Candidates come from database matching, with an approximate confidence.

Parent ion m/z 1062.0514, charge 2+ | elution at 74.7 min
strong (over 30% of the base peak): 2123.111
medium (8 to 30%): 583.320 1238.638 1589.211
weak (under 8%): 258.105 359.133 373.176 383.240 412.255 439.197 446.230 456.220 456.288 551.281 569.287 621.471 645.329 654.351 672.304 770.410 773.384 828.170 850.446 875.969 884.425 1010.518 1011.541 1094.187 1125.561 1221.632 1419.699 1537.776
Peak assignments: [(383.240, "y3"), (583.320, "y5"), (654.351, "y6"), (1010.518, "y10"), (1125.561, "y11"), (1238.638, "y12"), (875.969, "y18^2"), (373.176, "b4"), (1221.632, "y12-17"), (569.287, "b6-18")]
Candidate: GDSITLGGAILDGEAVAEAHVK
Match probability: 0.90
PTMs: none
Chemical formula: C91H151N25O33
Calculated mass: 2122.0906 Da
Matched intensity: 26%
Bonds covered: 7 of 21
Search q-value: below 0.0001
Precursor neutral mass: 2122.088 Da
Residues the ladder does not order: G1-I4, T5-I10, G13-V16, E18-A19, H20-K22

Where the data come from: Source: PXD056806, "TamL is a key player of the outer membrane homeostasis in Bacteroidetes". Source organism: Flavobacterium johnsoniae. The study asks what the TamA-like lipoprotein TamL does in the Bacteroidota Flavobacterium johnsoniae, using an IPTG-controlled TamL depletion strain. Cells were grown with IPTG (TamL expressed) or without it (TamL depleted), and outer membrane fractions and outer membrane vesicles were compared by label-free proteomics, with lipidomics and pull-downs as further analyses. Recorded for this sample: medium: CYE medium. The enzyme used for digestion was trypsin. Measured on timsTOF Pro.